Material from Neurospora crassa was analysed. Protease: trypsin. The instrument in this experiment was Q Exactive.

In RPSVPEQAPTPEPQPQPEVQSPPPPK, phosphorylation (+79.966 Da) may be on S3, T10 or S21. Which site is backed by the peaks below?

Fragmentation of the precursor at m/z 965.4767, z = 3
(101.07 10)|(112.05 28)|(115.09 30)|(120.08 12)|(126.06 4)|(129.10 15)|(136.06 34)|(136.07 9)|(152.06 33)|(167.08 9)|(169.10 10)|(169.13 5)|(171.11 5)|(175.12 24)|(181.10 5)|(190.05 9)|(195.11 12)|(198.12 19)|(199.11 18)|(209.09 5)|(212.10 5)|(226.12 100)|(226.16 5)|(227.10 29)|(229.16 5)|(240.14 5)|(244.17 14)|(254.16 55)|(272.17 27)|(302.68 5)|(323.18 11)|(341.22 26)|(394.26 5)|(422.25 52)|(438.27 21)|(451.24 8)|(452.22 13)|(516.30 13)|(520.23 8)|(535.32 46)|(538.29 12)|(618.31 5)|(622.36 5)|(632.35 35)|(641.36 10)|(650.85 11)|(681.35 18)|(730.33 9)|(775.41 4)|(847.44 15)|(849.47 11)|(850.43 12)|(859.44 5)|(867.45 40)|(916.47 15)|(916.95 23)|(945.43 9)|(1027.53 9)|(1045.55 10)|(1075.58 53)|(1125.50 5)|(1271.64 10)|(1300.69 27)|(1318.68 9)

The site is S3, that is, RPS[+79.9663]VPEQAPTPEPQPQPEVQSPPPPK. Evidence: b4 at 520.23 and b8 at 945.43. Fits S3. Does not fit T10. The ions y10(2+) at 538.29, y10 at 1075.58 and y12 at 1300.69 fit S3 and not S21.

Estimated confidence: firm
Peak assignments:
101.07  immonium Q
129.10  y1-18
171.11  y3(2+)
226.16  y2-18
244.17  y2
254.16  b2
302.68  y6-18(2+)
323.18  b3-98
341.22  y3
422.25  b4-98
438.27  y4
452.22  int(PEPQ)
520.23  b4
535.32  y5
538.29  y10(2+)
622.36  y6
650.85  y12(2+)
847.44  b8-98
867.45  y16-18(2+)
945.43  b8
1045.55  b10-98
1075.58  y10
1125.50  b10-18
1271.64  b12-98
1300.69  y12